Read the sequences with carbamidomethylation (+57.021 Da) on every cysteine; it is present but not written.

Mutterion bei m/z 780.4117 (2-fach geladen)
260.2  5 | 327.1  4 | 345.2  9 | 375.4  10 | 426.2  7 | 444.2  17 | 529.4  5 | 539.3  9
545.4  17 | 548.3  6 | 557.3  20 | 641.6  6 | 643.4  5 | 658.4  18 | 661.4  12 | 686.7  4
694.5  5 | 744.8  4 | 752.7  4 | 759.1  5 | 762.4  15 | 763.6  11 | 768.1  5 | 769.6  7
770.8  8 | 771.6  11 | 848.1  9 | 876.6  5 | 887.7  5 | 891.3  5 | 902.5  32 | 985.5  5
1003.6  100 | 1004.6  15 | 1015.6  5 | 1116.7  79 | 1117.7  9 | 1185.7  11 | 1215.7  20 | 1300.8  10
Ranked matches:
* TGGEVITEDLGLDLK	99%
Intensity explained: 78%
From protein: Chaperonin GroEL (groEL, P28598)
Organism: Bacillus subtilis
Measured neutral mass: 1558.809 Da
Order not fixed by the main ion series: T1-E4, E8-L10, G11-L12, L14-K15
Ion assignments: 260.2: y2 +LK | 375.4: y3 +D | 545.4: y5 +GL | 902.5: y8 +EDL | 1003.6: y9 +T | 1116.7: y10 +I | 1215.7: y11 +V | 345.2: b4 | 444.2: b5 +V | 557.3: b6 +I | 1015.6: b10 | 1185.7: b12 +GL | 1300.8: b13 +D | 985.5: y9-18 | 327.1: b4-18 | 426.2: b5-18 | 539.3: b6-18 | 529.4: a6 | 658.4: y6 or b7 | 771.6: prec-18^2 | 1004.6: y9 isotope | 1117.7: y10 isotope

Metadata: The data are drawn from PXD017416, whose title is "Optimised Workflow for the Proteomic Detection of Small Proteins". The sample under study is from Bacillus subtilis subsp. subtilis str. 168. Experimental condition: strain: 168 trp+; material: cells (intracellular proteins); extract: Lys-C digest; method: LTQ Orbitrap Elite, CID. The spectra were recorded with CID fragmentation. The fragment scans are low resolution (about ±0.5 m/z).